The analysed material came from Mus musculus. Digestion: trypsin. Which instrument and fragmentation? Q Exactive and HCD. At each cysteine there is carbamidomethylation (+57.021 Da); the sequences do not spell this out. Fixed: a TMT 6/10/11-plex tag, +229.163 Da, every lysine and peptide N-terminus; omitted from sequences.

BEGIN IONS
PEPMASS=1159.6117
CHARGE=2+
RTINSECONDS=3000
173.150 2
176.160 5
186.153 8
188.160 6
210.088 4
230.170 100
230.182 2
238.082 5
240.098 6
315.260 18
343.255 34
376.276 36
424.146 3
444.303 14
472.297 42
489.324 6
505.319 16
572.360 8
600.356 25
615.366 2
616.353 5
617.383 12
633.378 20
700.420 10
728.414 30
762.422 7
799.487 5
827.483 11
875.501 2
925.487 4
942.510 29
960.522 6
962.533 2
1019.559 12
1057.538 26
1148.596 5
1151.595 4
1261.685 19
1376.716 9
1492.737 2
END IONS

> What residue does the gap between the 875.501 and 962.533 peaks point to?
The peaks are 87.032 apart, matching serine (S) with residue mass 87.032.

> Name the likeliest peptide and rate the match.
LEQQVDDLEGSLEQEK
Posterior probability: 0.99
Runners-up: none

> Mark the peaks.
376.28: y_1
505.32: y_2
633.38: y_3
762.42: y_4
875.50: y_5
962.53: y_6
1019.56: y_7
1148.60: y_8
1261.69: y_9
1376.72: y_10
343.26: b_1
472.30: b_2
600.36: b_3
728.41: b_4
827.48: b_5
942.51: b_6
1057.54: b_7
615.37: y_3-H2O
616.35: y_3-NH3
925.49: b_6-NH3
315.26: a_1
444.30: a_2
572.36: a_3
700.42: a_4
799.49: a_5
230.17: intact tag

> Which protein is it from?
Myosin-2 (Myh2, G3UW82), residues 1034 to 1049; the same sequence is also encoded elsewhere (other genes: 5).

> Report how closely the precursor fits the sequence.
Taking 1159.6100 as the calculated m/z, the error equals +1.5 ppm.